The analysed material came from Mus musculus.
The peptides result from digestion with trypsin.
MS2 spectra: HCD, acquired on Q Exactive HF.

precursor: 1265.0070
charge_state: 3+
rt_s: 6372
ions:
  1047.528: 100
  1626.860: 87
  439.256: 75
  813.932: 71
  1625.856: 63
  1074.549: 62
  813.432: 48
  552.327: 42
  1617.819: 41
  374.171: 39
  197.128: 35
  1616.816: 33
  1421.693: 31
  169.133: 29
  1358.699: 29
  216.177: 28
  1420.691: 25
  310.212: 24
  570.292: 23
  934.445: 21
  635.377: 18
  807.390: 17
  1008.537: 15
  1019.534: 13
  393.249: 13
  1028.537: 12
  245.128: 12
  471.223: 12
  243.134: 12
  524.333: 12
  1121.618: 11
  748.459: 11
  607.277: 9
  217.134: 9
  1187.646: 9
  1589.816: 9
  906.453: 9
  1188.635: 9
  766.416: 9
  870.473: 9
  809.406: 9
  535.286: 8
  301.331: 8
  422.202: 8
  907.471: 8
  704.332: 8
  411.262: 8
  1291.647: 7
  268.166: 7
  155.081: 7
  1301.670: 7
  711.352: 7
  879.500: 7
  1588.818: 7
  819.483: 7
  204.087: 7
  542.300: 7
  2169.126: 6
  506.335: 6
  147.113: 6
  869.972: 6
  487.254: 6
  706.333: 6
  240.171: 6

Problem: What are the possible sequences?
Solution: FGIRDDMVLPFEPVPVLEIPGIGNLPAVTVCDELK (confident, 99%)

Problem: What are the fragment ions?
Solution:
147.113 → y1
268.166 → int IPG
310.212 → int VLP
374.171 → int PFE
393.249 → int PVPV
439.256 → int PVLE
471.223 → int PFEP
487.254 → int LPFE
506.335 → int PVPVL
570.292 → int PFEPV
607.277 → y5
635.377 → int PVPVLE
704.332 → b6
807.390 → y7
813.432 → y16^2
813.932 → y16^2 iso1
869.972 → y17^2
870.473 → y17^2 iso1
906.453 → y8
934.445 → b8
1019.534 → a9
1047.528 → b9
1074.549 → y10
1291.647 → b11
1301.670 → y12
1358.699 → y13
1420.691 → b12
1421.693 → b12 iso1
1588.818 → a14
1589.816 → a14 iso1
1616.816 → b14
1617.819 → b14 iso1
1625.856 → y16
1626.860 → y16 iso1

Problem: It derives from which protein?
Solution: Leucine--tRNA ligase, cytoplasmic (Lars1, Q8BMJ2), residues 418 to 452.